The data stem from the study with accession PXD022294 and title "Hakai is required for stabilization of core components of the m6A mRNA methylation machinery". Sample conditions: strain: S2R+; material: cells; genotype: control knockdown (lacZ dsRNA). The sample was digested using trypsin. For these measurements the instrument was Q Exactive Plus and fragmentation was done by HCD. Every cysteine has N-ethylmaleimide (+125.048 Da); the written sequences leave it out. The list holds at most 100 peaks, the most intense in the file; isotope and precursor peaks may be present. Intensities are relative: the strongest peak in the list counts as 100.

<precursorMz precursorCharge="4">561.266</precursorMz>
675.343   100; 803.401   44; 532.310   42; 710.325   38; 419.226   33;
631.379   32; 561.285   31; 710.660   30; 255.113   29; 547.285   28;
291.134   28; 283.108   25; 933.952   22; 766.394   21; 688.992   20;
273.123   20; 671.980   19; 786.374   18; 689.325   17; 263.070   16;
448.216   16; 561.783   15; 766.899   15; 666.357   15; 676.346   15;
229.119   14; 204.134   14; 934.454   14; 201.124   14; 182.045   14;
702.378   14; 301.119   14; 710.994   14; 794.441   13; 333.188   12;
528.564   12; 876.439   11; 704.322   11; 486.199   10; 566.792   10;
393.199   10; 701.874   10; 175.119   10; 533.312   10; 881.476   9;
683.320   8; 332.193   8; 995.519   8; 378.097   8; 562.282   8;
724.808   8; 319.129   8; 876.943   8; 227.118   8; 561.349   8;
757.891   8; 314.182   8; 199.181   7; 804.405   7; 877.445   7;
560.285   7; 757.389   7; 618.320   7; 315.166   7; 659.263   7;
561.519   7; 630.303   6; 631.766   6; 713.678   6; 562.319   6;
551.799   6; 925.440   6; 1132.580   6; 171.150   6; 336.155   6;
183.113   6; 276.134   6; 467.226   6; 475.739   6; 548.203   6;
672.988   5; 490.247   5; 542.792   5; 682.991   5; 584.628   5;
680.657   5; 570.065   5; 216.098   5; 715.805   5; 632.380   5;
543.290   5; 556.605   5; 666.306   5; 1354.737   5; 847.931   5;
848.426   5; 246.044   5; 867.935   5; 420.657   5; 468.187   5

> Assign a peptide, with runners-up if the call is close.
{"IDM(+15.99)DGYEAAKHNSYVLSQGK": "99%"}

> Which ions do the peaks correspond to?
a2 201.124 | y2 204.134 | b2 229.119 | y3-H2O 314.182 | y3-NH3 315.166 | y3 332.193 | internal-DM(+15.99)D 378.097 | y4 419.226 | y5 532.310 | y5 13C 533.312 | b5 548.203 | y10²⁺ 566.792 | y16³⁺ 584.628 | y6 631.379 | y6 13C 632.380 | y12²⁺ 666.357 | y18³⁺ 671.980 | y13²⁺ 701.874 | y13²⁺ 13C 702.378 | y19³⁺ 710.325 | y19³⁺ 13C 710.660 | y19³⁺ 13C2 710.994 | b13-H2O²⁺ 715.805 | b13²⁺ 724.808 | y14-H2O²⁺ 757.389 | y14-NH3²⁺ 757.891 | y14²⁺ 766.394 | y14²⁺ 13C 766.899 | y7 794.441 | y15²⁺ 847.931 | y15²⁺ 13C 848.426 | y16-NH3²⁺ 867.935 | y16²⁺ 876.439 | y16²⁺ 13C 876.943 | y16²⁺ 13C2 877.445 | y8 881.476 | y17-NH3²⁺ 925.440 | y17²⁺ 933.952 | y17²⁺ 13C 934.454 | y9 995.519 | y10 1132.580

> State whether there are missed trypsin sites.
1 missed: after K10.

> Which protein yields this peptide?
Alanine--tRNA ligase, cytoplasmic (AlaRS, Q9VLM8), residues 435 to 454 (other genes whose proteins hold it: 1).

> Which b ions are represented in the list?
b2, b5 and b13.